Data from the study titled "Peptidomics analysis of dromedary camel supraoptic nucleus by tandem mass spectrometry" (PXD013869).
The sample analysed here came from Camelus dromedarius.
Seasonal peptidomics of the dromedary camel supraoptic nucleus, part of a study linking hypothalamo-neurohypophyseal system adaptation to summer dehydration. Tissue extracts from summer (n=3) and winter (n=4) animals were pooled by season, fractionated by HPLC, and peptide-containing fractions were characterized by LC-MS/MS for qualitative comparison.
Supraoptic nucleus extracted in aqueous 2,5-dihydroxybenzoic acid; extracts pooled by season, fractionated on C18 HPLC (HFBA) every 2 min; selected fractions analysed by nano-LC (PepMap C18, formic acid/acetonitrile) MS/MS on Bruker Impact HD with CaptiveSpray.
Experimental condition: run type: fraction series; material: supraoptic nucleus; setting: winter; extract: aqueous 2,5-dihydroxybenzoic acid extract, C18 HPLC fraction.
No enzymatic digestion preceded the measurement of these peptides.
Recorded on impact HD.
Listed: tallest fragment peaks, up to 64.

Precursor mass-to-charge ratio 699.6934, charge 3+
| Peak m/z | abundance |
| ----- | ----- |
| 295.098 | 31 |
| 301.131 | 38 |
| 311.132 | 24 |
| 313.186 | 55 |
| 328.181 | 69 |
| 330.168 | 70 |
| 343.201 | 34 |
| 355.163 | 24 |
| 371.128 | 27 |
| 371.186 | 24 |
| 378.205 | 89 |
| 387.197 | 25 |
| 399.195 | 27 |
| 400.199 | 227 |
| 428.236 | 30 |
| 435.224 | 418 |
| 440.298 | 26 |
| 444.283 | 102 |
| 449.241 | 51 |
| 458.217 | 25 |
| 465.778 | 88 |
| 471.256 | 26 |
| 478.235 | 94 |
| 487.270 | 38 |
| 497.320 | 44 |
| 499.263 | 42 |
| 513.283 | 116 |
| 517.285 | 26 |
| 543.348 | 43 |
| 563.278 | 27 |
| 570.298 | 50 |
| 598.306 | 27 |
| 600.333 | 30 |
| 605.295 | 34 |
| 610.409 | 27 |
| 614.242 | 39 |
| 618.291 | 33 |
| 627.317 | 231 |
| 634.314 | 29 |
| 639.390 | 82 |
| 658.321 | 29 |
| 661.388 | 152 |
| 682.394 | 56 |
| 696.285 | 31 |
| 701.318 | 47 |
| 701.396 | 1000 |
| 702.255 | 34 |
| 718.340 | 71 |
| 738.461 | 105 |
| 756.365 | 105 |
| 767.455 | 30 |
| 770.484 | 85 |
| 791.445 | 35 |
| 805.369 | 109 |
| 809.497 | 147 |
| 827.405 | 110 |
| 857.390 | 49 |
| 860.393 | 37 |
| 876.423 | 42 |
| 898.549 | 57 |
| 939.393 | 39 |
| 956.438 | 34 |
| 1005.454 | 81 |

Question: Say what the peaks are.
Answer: 313.186 is y3-H2O, 444.283 is y4, 499.263 is b5, 543.348 is y5, 627.317 is b6, 756.365 is b7, 770.484 is y7, 827.405 is b8, 898.549 is y8, 956.438 is b9

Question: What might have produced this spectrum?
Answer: ARAEAQEAEDQQARVLAQL (confident, 99%)